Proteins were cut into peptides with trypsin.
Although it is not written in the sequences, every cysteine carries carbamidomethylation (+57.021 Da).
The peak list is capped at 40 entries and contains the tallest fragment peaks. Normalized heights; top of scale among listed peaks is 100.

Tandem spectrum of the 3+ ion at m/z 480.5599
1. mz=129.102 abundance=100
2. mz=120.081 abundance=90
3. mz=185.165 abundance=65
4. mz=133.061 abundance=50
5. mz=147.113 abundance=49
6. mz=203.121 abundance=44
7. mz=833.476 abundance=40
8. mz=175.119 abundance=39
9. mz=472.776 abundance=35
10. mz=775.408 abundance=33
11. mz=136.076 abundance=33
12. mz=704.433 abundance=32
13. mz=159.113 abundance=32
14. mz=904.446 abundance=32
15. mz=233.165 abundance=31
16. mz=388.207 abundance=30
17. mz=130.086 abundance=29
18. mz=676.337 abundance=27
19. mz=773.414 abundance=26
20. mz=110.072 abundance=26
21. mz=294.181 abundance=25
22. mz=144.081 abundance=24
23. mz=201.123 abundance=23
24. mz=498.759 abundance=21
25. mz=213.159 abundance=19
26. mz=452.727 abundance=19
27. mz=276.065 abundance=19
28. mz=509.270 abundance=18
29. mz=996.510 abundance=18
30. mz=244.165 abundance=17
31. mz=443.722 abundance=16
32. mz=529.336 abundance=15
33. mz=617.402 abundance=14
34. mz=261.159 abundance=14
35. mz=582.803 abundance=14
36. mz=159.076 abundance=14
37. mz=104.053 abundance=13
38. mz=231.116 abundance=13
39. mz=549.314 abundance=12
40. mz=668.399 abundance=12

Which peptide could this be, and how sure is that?
DCFIEVNSKGDR (very high)

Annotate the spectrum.
- 120.081: immonium F
- 175.119: y1
- 276.065: b2
- 388.207: y7++
- 443.722: y8-H2O++
- 452.727: y8++
- 509.270: y9++
- 582.803: y10++
- 676.337: y6
- 775.408: y7
- 904.446: y8
Another precursor seems to contribute: KESPLLFK, charge 2, m/z 481.29; its peaks: y1 147.113, y2 294.181, y5 617.402, b6 668.399, y6 704.433, y7 833.476